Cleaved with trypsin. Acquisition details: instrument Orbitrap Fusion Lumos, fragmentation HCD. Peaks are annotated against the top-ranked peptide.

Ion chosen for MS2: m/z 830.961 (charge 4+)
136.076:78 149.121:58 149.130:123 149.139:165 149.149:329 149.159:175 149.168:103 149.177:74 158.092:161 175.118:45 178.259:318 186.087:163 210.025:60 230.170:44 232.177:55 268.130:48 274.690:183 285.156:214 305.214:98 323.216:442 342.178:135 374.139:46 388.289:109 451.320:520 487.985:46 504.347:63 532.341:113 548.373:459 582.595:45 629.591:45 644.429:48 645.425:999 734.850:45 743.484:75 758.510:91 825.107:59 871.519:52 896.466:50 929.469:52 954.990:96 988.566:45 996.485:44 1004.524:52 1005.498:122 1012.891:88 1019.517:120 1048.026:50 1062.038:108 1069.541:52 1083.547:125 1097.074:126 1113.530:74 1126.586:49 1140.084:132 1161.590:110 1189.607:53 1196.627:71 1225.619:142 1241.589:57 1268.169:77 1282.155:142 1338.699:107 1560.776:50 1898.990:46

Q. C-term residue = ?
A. Lysine, K.

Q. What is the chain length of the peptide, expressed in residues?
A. 25 residues in total.

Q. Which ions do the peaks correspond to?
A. 136.076 [Imm-Y], 158.092 [a(2)], 186.087 [b(2)], 268.130 [b(3)-17], 274.690 [y(2)^2], 285.156 [b(3)], 305.214 [tag ion], 323.216 [y(3)^2], 342.178 [b(4)], 451.320 [y(1)], 504.347 [int AK(tmtpro)], 548.373 [y(2)], 645.425 [y(3)], 758.510 [y(4)], 1012.891 [y(22)^3], 1097.074 [b(18)^2], 1161.590 [b(19)^2], 1225.619 [b(20)^2], 1241.589 [b(12)], 1282.155 [b(21)^2], 1338.699 [b(22)^2]

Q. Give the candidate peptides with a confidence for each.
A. NAVGVSMPREAEGVYEAK(tmtpro)EQLLPPK(tmtpro) [near certain]

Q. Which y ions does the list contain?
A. y1, y2, y3, y4 and y22.

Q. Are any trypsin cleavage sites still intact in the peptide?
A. 2 in total, after R9 and K18.